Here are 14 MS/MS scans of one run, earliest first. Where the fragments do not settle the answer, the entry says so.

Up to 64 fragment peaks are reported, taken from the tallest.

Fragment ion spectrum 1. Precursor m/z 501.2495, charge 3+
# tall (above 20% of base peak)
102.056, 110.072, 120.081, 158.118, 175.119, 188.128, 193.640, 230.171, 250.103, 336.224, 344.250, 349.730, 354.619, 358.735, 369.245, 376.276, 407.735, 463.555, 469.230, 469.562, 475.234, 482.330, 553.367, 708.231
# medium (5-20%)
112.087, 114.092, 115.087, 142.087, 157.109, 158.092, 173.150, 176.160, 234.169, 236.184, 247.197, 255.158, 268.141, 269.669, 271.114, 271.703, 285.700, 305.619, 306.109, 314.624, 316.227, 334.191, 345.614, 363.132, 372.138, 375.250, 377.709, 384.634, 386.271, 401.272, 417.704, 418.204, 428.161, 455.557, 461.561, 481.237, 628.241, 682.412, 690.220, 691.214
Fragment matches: -
Proposed sequence: unidentified

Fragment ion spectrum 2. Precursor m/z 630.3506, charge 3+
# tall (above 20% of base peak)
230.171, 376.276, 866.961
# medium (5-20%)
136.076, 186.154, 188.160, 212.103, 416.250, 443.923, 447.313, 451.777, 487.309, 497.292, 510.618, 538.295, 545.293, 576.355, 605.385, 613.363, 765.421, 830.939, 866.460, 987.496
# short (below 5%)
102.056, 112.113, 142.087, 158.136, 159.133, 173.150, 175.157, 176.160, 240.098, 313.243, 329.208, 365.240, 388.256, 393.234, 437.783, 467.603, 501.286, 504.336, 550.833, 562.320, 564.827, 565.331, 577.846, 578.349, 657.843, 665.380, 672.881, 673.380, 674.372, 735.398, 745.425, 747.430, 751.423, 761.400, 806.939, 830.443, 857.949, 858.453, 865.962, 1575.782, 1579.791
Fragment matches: 376.276 y1 | 674.372 y5 | 761.400 y6 | 987.496 y8 | 672.881 y9^2 | 416.250 b1 | 545.293 b2 | 451.777 b3^2 | 564.827 b5^2 | 388.256 a1 | 102.056 Imm-E | 230.171 whole tag | 565.331 b5^2 iso1 | 673.380 y9^2 iso1
Proposed sequence: (tmt)-WEK(tmt)PESD(-h2o)GGSK(tmt) [70%] / (tmt)-WEK(tmt)PESDGGS(-h2o)K(tmt) [15%]
Species: Mus musculus

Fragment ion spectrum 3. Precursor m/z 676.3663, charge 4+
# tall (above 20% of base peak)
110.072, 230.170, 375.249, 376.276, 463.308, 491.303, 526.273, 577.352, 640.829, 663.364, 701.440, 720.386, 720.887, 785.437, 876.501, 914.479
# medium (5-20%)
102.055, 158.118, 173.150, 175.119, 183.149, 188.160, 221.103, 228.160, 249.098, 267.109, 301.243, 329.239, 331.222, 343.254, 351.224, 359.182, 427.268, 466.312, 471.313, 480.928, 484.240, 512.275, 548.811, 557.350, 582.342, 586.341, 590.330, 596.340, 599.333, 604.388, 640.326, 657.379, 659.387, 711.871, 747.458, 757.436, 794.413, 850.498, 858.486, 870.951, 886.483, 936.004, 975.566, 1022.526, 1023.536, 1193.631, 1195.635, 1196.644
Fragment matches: 376.276 y1 | 491.303 y2 | 604.388 y3 | 701.440 y4 | 351.224 y4^2 | 427.268 b3^2 | 548.811 b6^2 | 599.333 b7^2 | 663.364 b8^2 | 720.386 b9^2 | 870.951 b12^2 | 794.413 y12-H2O^2 | 590.330 b7-H2O^2 | 711.871 b9-NH3^2 | 102.055 Imm-E | 110.072 Imm-H | 230.170 whole tag | 720.887 b9^2 iso1
Proposed sequence: (tmt)-K(tmt)EHGGETQNVSDM(ox)IPLDK(tmt) via the M+1 peak [98%]
Formula: C107[13C]12H196N27[15N]3O38S; Species: Mus musculus

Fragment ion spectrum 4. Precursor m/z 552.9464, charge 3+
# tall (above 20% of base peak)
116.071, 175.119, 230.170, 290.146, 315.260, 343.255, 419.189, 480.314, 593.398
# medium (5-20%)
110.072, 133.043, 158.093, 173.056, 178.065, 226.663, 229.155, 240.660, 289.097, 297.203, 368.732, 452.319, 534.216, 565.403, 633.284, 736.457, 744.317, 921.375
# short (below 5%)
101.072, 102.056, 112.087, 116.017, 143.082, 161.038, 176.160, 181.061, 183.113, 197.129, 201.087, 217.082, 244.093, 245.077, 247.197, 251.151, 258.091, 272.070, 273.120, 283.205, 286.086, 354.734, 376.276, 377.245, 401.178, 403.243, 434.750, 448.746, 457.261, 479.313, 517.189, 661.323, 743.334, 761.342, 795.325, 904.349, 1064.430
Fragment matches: 175.119 y1 | 290.146 y2 | 419.189 y3 | 534.216 y4 | 633.284 y5 | 761.342 y6 | 921.375 y7 | 1064.430 y8 | 343.255 b1 | 480.314 b2 | 240.660 b2^2 | 593.398 b3 | 297.203 b3^2 | 736.457 b4 | 368.732 b4^2 | 448.746 b5^2 | 158.093 y1-NH3 | 273.120 y2-NH3 | 401.178 y3-H2O | 517.189 y4-NH3 | 743.334 y6-H2O | 744.317 y6-NH3 | 904.349 y7-NH3 | 315.260 a1 | 452.319 a2 | 565.403 a3 | 217.082 internal-DE-CO | 245.077 internal-DE | 251.151 internal-HL | 289.097 internal-C(cam)Q | 101.072 Imm-Q | 102.056 Imm-E | 110.072 Imm-H | 112.087 Imm-R-NH3 | 133.043 Imm-C(cam) | 230.170 whole tag
Proposed sequence: (tmt)-IHLE(me)C(cam)QVDEDR [90%]
Formula: C66[13C]4H114N19[15N]O24S; Species: Mus musculus

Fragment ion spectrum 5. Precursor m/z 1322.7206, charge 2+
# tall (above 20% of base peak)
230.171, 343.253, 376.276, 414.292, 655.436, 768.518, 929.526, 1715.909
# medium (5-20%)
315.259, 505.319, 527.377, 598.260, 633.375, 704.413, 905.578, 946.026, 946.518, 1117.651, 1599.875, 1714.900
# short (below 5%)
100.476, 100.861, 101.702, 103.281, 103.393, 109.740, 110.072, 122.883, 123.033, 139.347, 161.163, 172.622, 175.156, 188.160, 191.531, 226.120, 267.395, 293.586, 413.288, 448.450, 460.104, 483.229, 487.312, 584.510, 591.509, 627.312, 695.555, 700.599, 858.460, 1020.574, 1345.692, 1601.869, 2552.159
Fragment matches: 376.276 y1 | 505.319 y2 | 633.375 y3 | 704.413 y4 | 929.526 y6 | 343.253 b1 | 414.292 b2 | 527.377 b3 | 655.436 b4 | 768.518 b5 | 905.578 b6 | 1117.651 b8 | 1599.875 b12 | 1714.900 b13 | 487.312 y2-H2O | 315.259 a1 | 226.120 internal-PQ | 483.229 internal-PDRN | 110.072 Imm-H | 230.171 whole tag | 1715.909 b13 iso1
Proposed sequence: (tmt)-LALQLHPDRNPDDPQAQEK(tmt) via the M+1 peak [99%]
Formula: C109[13C]8H189N31[15N]2O36; Species: Mus musculus

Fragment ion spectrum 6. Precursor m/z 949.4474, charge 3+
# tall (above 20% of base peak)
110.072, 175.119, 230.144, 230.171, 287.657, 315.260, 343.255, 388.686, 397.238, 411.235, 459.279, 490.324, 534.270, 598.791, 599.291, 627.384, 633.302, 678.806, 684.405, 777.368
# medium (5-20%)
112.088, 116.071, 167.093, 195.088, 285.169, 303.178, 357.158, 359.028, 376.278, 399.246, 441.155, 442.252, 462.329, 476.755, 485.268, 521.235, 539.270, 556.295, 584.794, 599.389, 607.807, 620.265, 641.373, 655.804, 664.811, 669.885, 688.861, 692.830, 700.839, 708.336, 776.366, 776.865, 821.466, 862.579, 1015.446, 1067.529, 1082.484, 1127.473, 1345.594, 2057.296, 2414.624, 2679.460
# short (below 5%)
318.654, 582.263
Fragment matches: 175.119 y1 | 459.279 y3 | 230.144 y3^2 | 287.657 y4^2 | 776.366 y6 | 388.686 y6^2 | 343.255 b1 | 490.324 b2 | 627.384 b3 | 684.405 b4 | 821.466 b5 | 411.235 b5^2 | 476.755 b6^2 | 1067.529 b7 | 534.270 b7^2 | 598.791 b8^2 | 678.806 b9^2 | 442.252 y3-NH3 | 556.295 y4-H2O | 776.865 b11-H2O^2 | 315.260 a1 | 462.329 a2 | 599.389 a3 | 167.093 internal-HG-CO | 195.088 internal-HG | 285.169 internal-QR | 441.155 internal-GHMD | 110.072 Imm-H | 112.088 Imm-R-NH3 | 230.171 whole tag | 599.291 b8^2 iso1 | 777.368 b11-H2O^2 iso1
Proposed sequence: (tmt)-LFHGHMDEC(cam)LTISPSDSDDQRR via the M+1 peak [99%]
Formula: C115[13C]4H186N35[15N]O41S2; Species: Mus musculus

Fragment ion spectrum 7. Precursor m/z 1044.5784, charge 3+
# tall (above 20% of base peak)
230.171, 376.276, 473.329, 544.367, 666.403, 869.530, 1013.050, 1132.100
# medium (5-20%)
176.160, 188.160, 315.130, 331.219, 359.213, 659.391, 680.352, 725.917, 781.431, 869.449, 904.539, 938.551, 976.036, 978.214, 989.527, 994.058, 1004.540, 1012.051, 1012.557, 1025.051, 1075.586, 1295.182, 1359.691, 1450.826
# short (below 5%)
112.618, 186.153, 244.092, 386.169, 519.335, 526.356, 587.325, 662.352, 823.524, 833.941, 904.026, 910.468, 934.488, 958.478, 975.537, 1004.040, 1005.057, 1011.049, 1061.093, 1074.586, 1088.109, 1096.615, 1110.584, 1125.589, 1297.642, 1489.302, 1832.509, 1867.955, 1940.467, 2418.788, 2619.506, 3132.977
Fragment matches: 376.276 y1 | 473.329 y2 | 544.367 y3 | 659.391 y4 | 869.530 y6 | 315.130 b3 | 386.169 b4 | 989.527 b18^2 | 1025.051 b19^2 | 1074.586 b20^2 | 1132.100 b21^2 | 526.356 y3-H2O | 244.092 internal-EN | 823.524 internal-PPTK(tmt)AV | 230.171 whole tag
Proposed sequence: AENAAGIGEPSRATPPTK(tmt)AVDPIDAPK(tmt) [90%]
Formula: C131[13C]8H229N35[15N]2O44; Species: Mus musculus

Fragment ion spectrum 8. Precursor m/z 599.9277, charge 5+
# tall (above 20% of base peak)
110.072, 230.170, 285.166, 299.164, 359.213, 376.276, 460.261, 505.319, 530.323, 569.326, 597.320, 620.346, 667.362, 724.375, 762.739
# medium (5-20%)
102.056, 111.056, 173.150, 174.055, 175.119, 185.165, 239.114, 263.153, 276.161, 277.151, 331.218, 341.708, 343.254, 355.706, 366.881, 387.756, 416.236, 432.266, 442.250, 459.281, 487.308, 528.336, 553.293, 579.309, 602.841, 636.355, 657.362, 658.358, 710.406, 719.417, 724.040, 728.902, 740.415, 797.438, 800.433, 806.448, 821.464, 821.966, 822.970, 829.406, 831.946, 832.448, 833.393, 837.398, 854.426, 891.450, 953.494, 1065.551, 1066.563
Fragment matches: 376.276 y1 | 505.319 y2 | 620.346 y3 | 719.417 y4 | 806.448 y5 | 602.841 y8^2 | 667.362 y9^2 | 762.739 y14^3 | 800.433 y15^3 | 359.213 b1 | 460.261 b2 | 597.320 b3 | 299.164 b3^2 | 710.406 b4 | 355.706 b4^2 | 831.946 b9^2 | 487.308 y2-H2O | 658.358 y9-H2O^2 | 442.250 b2-H2O | 579.309 b3-H2O | 331.218 a1 | 432.266 a2 | 569.326 a3 | 239.114 internal-TH | 636.355 internal-YK(tmt)D | 854.426 internal-W(diox)YK(tmt)D | 102.056 Imm-E | 110.072 Imm-H | 230.170 whole tag | 832.448 b9^2 iso1
Proposed sequence: (tmt)-ETHIVW(diox)YK(tmt)DEREISVDEK(tmt) [85%]
Formula: C125[13C]12H214N29[15N]3O42; Species: Mus musculus

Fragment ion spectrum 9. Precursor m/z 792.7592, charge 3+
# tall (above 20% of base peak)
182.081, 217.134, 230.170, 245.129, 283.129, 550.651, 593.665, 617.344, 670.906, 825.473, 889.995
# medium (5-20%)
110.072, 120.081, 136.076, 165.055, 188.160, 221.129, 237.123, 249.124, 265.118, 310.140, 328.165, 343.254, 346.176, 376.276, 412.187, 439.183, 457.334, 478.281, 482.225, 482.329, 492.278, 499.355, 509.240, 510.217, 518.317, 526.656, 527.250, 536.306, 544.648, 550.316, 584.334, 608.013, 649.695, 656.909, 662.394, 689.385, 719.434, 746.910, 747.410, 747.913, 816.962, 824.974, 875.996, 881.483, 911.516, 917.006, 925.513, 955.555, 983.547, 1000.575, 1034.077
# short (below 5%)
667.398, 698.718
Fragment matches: 182.081 y1 | 283.129 y2 | 527.250 y4 | 343.254 b1 | 499.355 b2 | 983.547 b8 | 492.278 b8^2 | 670.906 b9^2 | 719.434 b10^2 | 825.473 b12^2 | 889.995 b13^2 | 925.513 b14^2 | 265.118 y2-H2O | 412.187 y3-H2O | 509.240 y4-H2O | 482.329 b2-NH3 | 662.394 b9-NH3^2 | 816.962 b12-NH3^2 | 881.483 b13-NH3^2 | 917.006 b14-NH3^2 | 955.555 a8 | 310.140 internal-PPD | 328.165 internal-PFT-H2O | 346.176 internal-PFT | 439.183 internal-PPDE | 510.217 internal-PPDEA | 667.398 internal-K(tmt)PPD | 120.081 Imm-F | 136.076 Imm-Y | 230.170 whole tag
Proposed sequence: (tmt)-LRPGSGGEK(tmt)PPDEAPFTY [99%]
Formula: C102[13C]8H168N24[15N]2O32; Species: Mus musculus; Termini: one end was not made by the enzyme

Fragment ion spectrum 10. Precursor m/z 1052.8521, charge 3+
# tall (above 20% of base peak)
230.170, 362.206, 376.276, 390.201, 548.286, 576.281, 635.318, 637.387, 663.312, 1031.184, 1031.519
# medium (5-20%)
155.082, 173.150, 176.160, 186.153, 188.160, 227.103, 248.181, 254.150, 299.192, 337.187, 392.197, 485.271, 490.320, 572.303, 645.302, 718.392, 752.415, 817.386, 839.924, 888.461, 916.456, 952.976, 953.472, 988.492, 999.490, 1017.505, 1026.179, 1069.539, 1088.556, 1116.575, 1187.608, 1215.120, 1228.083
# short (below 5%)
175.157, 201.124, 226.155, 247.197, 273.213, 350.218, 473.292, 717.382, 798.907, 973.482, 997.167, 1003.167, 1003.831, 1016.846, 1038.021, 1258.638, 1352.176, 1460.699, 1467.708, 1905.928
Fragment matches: 376.276 y1 | 490.320 y2 | 637.387 y3 | 752.415 y4 | 1069.539 y7 | 718.392 y10^2 | 390.201 b1 | 576.281 b2 | 663.312 b3 | 817.386 b5 | 916.456 b6 | 1017.505 b7 | 1116.575 b8 | 1187.608 b9 | 473.292 y2-NH3 | 645.302 b3-H2O | 999.490 b7-H2O | 362.206 a1 | 548.286 a2 | 635.318 a3 | 888.461 a6 | 1031.184 p-CH4SO^3 | 155.082 internal-PG | 201.124 internal-VT | 227.103 internal-PE | 254.150 internal-PGV | 230.170 whole tag | 1031.519 p-CH4SO^3 iso1
Proposed sequence: (tmt)-C(cam)WSPGVTVAPEM(ox)C(cam)PIRSTEDFNK(tmt) via the M+1 peak [90%] / (tmt)-C(cam)WSPGVTVAP(ox)EMC(cam)PIRSTEDFNK(tmt) via the M+1 peak [10%]
Formula: C131[13C]8H217N33[15N]2O42S3; Species: Mus musculus

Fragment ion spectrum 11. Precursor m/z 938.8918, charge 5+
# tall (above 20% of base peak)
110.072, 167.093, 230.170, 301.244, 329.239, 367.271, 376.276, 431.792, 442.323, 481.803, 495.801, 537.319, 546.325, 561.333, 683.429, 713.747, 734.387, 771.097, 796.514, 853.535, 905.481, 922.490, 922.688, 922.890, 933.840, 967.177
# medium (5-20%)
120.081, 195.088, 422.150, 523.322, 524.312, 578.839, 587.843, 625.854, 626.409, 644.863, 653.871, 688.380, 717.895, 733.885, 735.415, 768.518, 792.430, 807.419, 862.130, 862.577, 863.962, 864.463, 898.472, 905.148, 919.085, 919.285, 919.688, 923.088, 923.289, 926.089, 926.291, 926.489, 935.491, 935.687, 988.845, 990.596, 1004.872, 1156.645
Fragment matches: 376.276 y1 | 367.271 y2^2 | 862.577 y3 | 431.792 y3^2 | 561.333 y6^2 | 625.854 y7^2 | 792.430 y15^3 | 864.463 y17^3 | 329.239 b1 | 442.323 b2 | 626.409 b4 | 683.429 b5 | 796.514 b6 | 853.535 b7 | 990.596 b8 | 495.801 b8^2 | 546.325 b9^2 | 653.871 b11^2 | 733.885 b12^2 | 807.419 b13^2 | 863.962 b14^2 | 524.312 y5-NH3^2 | 537.319 b9-H2O^2 | 587.843 b10-H2O^2 | 644.863 b11-H2O^2 | 898.472 b15-H2O^2 | 301.244 a1 | 768.518 a6 | 167.093 internal-GH-CO | 195.088 internal-GH | 422.150 internal-NC(cam)F | 110.072 Imm-H | 120.081 Imm-F | 230.170 whole tag | 734.387 b12^2 iso1
Proposed sequence: (tmt)-VLPSGIGHTTNC(cam)FLSVEGTDGDK(tmt)AYLM(ox)TEGSDEK(tmt)K(tmt) via the M+1 peak [99%]
Formula: C192[13C]16H334N46[15N]4O67S2; Species: Mus musculus

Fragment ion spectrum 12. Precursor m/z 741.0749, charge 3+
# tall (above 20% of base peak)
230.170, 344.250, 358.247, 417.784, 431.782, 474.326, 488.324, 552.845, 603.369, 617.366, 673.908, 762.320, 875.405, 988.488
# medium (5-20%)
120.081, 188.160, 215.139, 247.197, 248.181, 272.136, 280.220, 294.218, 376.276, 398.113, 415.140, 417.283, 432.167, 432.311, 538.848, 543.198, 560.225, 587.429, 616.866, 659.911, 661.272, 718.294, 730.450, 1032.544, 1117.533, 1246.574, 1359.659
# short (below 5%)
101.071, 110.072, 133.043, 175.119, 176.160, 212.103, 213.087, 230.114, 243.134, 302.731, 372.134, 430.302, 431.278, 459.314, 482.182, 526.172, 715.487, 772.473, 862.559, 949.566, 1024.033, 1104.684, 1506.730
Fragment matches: 175.119 y1 | 272.136 y2 | 432.167 y3 | 560.225 y4 | 661.272 y5 | 762.320 y6 | 875.405 y7 | 988.488 y8 | 1117.533 y9 | 1246.574 y10 | 1359.659 y11 | 1506.730 y12 | 587.429 b1 | 294.218 b1^2 | 715.487 b2 | 358.247 b2^2 | 862.559 b3 | 431.782 b3^2 | 488.324 b4^2 | 1104.684 b5 | 552.845 b5^2 | 617.366 b6^2 | 673.908 b7^2 | 730.450 b8^2 | 415.140 y3-NH3 | 543.198 y4-NH3 | 212.103 internal-TQ-H2O | 215.139 internal-LT | 230.114 internal-TQ | 243.134 internal-LE | 101.071 Imm-Q | 120.081 Imm-F | 133.043 Imm-C(cam) | 230.170 whole tag
Proposed sequence: (tmt)-K(tmt)QFLEELLTTQC(cam)D(-h2o)R [90%]
Formula: C92[13C]8H163N23[15N]2O29S

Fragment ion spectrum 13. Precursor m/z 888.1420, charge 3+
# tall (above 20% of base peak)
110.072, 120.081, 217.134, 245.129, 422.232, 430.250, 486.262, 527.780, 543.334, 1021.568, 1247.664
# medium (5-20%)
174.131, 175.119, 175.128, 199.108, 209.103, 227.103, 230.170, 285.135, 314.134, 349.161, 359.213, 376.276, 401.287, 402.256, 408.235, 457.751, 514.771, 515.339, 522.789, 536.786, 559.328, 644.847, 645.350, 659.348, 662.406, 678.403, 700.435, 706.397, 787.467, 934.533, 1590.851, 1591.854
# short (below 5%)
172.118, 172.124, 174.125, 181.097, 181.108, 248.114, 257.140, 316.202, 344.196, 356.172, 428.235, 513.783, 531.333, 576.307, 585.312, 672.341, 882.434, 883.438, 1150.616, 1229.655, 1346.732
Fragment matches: -
Proposed sequence: no peptide assigned

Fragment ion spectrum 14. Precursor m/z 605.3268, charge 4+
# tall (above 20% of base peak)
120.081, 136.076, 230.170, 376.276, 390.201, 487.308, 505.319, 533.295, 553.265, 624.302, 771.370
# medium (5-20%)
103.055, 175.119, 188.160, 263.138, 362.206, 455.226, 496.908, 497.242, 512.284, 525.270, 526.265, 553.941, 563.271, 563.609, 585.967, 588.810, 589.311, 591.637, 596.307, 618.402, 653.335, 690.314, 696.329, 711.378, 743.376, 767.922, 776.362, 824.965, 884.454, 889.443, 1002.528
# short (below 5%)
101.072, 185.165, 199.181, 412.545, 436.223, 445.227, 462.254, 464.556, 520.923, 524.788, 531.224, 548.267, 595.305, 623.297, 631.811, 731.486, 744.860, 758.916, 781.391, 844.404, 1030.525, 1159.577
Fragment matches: 376.276 y1 | 505.319 y2 | 618.402 y3 | 731.486 y4 | 711.378 y10^2 | 767.922 y11^2 | 390.201 b1 | 553.265 b2 | 624.302 b3 | 771.370 b4 | 884.454 b5 | 487.308 y2-H2O | 588.810 y8-H2O^2 | 653.335 y9-NH3^2 | 758.916 y11-H2O^2 | 362.206 a1 | 525.270 a2 | 596.307 a3 | 743.376 a4 | 101.072 Imm-Q | 120.081 Imm-F | 136.076 Imm-Y | 230.170 whole tag | 589.311 y8-H2O^2 iso1
Proposed sequence: (tmt)-C(cam)YAFLLVQEPAQIIEK(tmt) with a calcium ion in place of two protons (+37.947 Da); the site is not settled [90%]
Species: Mus musculus

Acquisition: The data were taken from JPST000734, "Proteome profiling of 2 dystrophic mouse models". The origin of the sample is Mus musculus. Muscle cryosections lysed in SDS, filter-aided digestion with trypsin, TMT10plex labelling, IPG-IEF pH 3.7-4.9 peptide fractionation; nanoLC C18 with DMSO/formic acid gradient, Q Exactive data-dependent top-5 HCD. Recorded for this sample: strain: C57BL/6 background; material: tibialis anterior muscle; health: mixed: healthy and Duchenne muscular dystrophy models; time: 16 weeks of age; multiplexed genotypes: wild type, mdx, mdx52 (3 mice each); fraction: IEF fraction 62. Protease: trypsin. Precursors were fragmented using HCD; instrument: Q Exactive.